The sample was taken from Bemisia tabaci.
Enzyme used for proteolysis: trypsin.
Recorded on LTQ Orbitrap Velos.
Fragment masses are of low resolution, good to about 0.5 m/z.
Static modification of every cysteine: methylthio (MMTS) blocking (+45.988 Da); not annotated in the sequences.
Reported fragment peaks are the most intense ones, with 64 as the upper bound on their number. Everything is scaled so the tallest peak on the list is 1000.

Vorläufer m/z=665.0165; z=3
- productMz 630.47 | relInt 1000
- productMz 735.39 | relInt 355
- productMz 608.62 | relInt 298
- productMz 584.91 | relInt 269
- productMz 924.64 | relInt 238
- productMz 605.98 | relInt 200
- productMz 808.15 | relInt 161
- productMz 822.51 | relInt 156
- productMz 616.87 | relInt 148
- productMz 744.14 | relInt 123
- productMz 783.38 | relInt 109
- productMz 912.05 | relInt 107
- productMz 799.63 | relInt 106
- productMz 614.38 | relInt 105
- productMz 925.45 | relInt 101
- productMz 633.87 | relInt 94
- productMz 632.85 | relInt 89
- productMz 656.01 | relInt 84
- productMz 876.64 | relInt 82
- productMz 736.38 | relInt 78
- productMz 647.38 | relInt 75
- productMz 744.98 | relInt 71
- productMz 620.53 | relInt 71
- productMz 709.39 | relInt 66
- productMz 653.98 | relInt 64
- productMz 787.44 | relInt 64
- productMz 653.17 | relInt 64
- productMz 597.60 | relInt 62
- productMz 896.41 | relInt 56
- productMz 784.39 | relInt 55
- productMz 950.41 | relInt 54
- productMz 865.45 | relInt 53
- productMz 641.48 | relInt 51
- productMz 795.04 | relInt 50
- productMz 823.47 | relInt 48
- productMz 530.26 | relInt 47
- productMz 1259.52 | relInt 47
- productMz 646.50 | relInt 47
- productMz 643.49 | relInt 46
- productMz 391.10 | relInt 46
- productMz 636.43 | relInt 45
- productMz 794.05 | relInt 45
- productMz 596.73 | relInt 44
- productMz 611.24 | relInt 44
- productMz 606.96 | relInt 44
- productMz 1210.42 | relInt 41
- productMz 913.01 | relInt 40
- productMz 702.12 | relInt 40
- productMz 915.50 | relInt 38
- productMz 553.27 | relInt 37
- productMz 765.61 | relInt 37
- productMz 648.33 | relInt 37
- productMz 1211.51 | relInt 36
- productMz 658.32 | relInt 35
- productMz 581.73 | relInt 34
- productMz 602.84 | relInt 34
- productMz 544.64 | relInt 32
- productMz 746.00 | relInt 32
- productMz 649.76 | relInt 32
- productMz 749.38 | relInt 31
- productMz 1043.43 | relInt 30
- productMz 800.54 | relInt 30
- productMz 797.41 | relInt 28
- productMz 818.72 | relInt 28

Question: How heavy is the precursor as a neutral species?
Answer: By the relation M = (m/z − 1.00728) × 3, M is 1992.028 Da.

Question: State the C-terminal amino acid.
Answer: Arginine (R).

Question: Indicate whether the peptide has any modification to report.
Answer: Nope.

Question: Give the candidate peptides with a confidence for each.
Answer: AVAHQYLPYYEQNLKR
Posterior probability: 99%
Runners-up: none

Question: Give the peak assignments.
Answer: 608.62 [y14+++]; 584.91 [y13+++]; 605.98 [y9++]; 808.15 [y12++]; 744.14 [y11++]; 783.38 [b7+]; 912.05 [y14++]; 876.64 [y13++]; 787.44 [y6+]; 784.39 [b7+ iso1]; 950.41 [y7+]; 530.26 [y4+]; 658.32 [y5+]; 1043.43 [b9+]

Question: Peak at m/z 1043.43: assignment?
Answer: The signal at m/z 1043.43 corresponds to b9+, namely the first 9 residues (AVAHQYLPY), charge 1+.